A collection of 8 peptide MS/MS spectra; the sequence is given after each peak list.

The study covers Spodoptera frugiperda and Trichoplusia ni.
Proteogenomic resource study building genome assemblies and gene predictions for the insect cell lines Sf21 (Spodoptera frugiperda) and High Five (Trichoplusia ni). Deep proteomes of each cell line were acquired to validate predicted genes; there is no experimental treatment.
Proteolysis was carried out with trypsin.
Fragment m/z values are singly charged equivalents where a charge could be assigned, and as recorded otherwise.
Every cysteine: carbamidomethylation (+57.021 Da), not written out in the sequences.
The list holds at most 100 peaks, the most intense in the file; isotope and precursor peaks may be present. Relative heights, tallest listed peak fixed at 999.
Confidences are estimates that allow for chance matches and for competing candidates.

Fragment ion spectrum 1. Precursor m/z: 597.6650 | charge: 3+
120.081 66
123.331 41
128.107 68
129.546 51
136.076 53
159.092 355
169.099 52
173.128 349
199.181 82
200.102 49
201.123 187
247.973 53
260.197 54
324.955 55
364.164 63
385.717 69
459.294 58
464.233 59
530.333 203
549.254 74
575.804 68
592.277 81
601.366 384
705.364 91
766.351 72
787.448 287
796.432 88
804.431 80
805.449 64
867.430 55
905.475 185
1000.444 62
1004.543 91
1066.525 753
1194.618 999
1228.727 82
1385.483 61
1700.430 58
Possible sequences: {"VTPEHVELVWAAAQLK": "fairly high"}
Calculated mass: 1789.9727 Da | Precursor mass error: +0.3 ppm | Measured neutral mass: 1789.973 Da
Explained peaks:
y2	260.197
y4	459.294
y5	530.333
y6	601.366
y7	787.448
b2	201.123
b8	905.475
b9	1004.543
y7-17(2+)	385.717
a2	173.128
int PEH	364.164
int PEHVE	592.277
imm W	159.092

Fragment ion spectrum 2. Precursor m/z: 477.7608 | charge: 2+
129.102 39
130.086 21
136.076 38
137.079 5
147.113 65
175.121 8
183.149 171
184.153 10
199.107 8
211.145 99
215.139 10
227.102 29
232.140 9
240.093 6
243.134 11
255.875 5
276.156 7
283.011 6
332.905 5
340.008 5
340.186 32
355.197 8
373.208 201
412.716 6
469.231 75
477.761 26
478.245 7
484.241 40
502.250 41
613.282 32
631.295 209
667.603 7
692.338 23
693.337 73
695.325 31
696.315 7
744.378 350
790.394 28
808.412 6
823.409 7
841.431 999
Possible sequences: {"LPLEEPEK": "high"}
Calculated mass: 953.5070 Da | Precursor mass error: +0.1 ppm | Protein's organism: Trichoplusia ni | Measured neutral mass: 953.507 Da
Explained peaks:
y1	147.113
y2	276.156
y3	373.208
y4	502.250
y5	631.295
y6	744.378
y7	841.431
b2	211.145
b7	808.412
y1-18	129.102
y1-17	130.086
y3-18	355.197
y4-18	484.241
y5-18	613.282
b7-18	790.394
a2	183.149
precursor(2+)	477.761
int EP-28	199.107
int LE-28	215.139
int EP	227.102
int LE	243.134
int PLE	340.186
int PLEE	469.231
int PLEEPE	695.325
a2+i	184.153

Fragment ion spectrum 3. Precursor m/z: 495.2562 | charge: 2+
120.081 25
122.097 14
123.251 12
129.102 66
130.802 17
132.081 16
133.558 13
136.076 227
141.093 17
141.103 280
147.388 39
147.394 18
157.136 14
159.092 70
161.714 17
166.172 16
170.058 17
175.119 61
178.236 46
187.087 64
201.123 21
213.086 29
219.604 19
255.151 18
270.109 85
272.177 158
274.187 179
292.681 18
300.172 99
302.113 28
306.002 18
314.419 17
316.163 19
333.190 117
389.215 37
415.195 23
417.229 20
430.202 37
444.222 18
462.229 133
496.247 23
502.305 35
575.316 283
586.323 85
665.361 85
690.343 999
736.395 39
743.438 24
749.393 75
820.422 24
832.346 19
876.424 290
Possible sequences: {"LWDLETGR": "high"}
Calculated mass: 988.4978 Da | Precursor mass error: +0.1 ppm | Protein's organism: Trichoplusia ni | Measured neutral mass: 988.498 Da
Explained peaks:
y1	175.119
y3	333.190
y4	462.229
y5	575.316
y6	690.343
y7	876.424
b2	300.172
b3	415.195
y3-17	316.163
y4-18	444.222
y7-17(2+)	430.202
a2	272.177
int WD	302.113
imm W	159.092

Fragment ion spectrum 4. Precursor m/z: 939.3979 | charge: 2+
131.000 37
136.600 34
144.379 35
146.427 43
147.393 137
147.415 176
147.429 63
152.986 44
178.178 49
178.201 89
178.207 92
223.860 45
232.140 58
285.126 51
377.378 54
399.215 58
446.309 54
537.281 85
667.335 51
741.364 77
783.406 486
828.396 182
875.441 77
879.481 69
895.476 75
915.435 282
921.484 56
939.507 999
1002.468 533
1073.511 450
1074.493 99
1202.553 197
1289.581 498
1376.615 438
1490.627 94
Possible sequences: {"AGDGSNSSEASSSGFGTFGR": "high"}
Calculated mass: 1876.7824 Da | Precursor mass error: -0.6 ppm | Protein's organism: Trichoplusia ni | Measured neutral mass: 1876.781 Da
Explained peaks:
y2	232.140
y5	537.281
y7	741.364
y8	828.396
y9	915.435
y10	1002.468
y11	1073.511
y12	1202.553
y13	1289.581
y14	1376.615
y15	1490.627
y6-17	667.335

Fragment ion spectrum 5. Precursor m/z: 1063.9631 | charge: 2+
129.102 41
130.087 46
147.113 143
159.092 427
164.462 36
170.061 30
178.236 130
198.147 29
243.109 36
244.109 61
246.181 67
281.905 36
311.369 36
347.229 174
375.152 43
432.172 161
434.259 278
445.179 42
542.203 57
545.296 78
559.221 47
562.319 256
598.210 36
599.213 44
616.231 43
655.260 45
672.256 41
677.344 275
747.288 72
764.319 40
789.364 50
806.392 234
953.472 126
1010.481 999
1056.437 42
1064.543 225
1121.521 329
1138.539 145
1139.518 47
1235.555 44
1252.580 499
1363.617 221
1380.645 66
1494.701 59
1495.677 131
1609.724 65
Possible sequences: {"MGWGSNNQNQGFEDQSTVK": "high"}
Calculated mass: 2125.9123 Da | Precursor mass error: -0.3 ppm | Protein's organism: Trichoplusia ni | Measured neutral mass: 2125.912 Da
Explained peaks:
y1	147.113
y2	246.181
y3	347.229
y4	434.259
y5	562.319
y6	677.344
y7	806.392
y8	953.472
y9	1010.481
y10	1138.539
y11	1252.580
y12	1380.645
y13	1494.701
b3	375.152
b4	432.172
b7	747.288
y1-18	129.102
y1-17	130.087
y5-17	545.296
y7-17	789.364
y10-17	1121.521
y11-17	1235.555
y12-17	1363.617
int NQ	243.109
int GW	244.109
imm W	159.092

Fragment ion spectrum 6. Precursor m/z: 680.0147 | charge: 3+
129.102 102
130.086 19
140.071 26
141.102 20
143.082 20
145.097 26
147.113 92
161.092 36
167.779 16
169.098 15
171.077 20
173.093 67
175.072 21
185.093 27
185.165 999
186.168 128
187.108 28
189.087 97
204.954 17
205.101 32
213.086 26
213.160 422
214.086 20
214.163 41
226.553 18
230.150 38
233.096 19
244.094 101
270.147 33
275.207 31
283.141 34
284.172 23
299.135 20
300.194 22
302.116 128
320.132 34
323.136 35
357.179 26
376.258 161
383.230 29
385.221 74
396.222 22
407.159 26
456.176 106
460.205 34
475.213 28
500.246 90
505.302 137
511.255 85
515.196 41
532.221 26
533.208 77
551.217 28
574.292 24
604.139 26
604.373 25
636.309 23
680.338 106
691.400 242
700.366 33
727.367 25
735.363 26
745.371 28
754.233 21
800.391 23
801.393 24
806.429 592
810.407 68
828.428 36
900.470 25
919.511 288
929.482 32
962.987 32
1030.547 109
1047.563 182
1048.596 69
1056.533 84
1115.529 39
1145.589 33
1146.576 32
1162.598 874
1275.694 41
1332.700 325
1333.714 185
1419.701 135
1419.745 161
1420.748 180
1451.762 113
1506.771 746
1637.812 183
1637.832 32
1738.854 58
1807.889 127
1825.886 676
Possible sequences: {"IVSTMSSGIDQIDSVETKK": "high"}
Calculated mass: 2037.0300 Da | Precursor mass error: -3.8 ppm | Protein's organism: Trichoplusia ni | Measured neutral mass: 2037.022 Da
Explained peaks:
y1	147.113
y2	275.207
y3	376.258
y4	505.302
y5	604.373
y6	691.400
y7	806.429
y8	919.511
y9	1047.563
y10	1162.598
y11	1275.694
y12	1332.700
y13	1419.745
y14	1506.771
y15	1637.812
y16	1738.854
y17	1825.886
y18(2+)	962.987
b2	213.160
b3	300.194
y1-18	129.102
y1-17	130.086
y9-17	1030.547
y10-17	1145.589
y14-17(2+)	745.371
y15-18(2+)	810.407
y17-18	1807.889
b4-18	383.230
a2	185.165
int ST-28	161.092
int VS-18	169.098
int ST-18	171.077
int SS	175.072
int VS	187.108
int ST	189.087
int TM-28	205.101
int TK	230.150
int TM	233.096
int DQ	244.094
int IDQ	357.179
int STMS	407.159
a2+i	186.168
b2+i	214.163
y12+i	1333.714
y13+i	1420.748

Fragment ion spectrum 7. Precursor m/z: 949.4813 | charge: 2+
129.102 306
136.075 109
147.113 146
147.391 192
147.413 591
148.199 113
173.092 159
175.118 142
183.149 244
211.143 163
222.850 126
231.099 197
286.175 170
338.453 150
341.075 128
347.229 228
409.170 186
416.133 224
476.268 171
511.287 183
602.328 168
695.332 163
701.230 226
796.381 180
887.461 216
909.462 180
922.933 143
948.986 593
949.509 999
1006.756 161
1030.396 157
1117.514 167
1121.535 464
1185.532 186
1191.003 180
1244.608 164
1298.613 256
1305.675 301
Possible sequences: {"TAIATAAIEM[Oxidation]LTGTSSTSR": "fairly high"}
Calculated mass: 1896.9463 Da | Precursor mass error: +0.9 ppm | Measured neutral mass: 1896.948 Da
Explained peaks:
y1	175.118
y7	695.332
y8	796.381
y9	909.462
y11	1185.532
y12	1298.613
b2	173.092
b3	286.175
y11-64	1121.535
b6-18	511.287

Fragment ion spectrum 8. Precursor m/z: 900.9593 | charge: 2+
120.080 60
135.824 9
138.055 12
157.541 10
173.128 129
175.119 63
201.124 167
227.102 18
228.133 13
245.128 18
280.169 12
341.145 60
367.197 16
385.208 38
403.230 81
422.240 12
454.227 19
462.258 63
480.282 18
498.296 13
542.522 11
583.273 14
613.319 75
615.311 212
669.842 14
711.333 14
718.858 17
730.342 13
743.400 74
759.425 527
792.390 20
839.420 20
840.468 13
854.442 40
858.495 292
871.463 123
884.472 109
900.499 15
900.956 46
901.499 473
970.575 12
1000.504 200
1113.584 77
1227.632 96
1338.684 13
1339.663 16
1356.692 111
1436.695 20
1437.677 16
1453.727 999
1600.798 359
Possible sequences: {"TVFPENLEQKPDVER": "high"}
Calculated mass: 1799.9054 Da | Precursor mass error: -0.7 ppm | Protein's organism: Trichoplusia ni | Measured neutral mass: 1799.904 Da
Explained peaks:
y1	175.119
y3	403.230
y5	615.311
y6	743.400
y7	871.463
y8	1000.504
y9	1113.584
y10	1227.632
y12	1453.727
y13	1600.798
b2	201.124
y7-17	854.442
y11-18(2+)	669.842
y12-17	1436.695
y12-17(2+)	718.858
y13-17(2+)	792.390
a2	173.128
precursor(2+)	900.956
int PE	227.102
int NL	228.133
int FP	245.128
int PEN	341.145
int PENL	454.227
int PENLE	583.273
int PENLEQ	711.333
imm F	120.080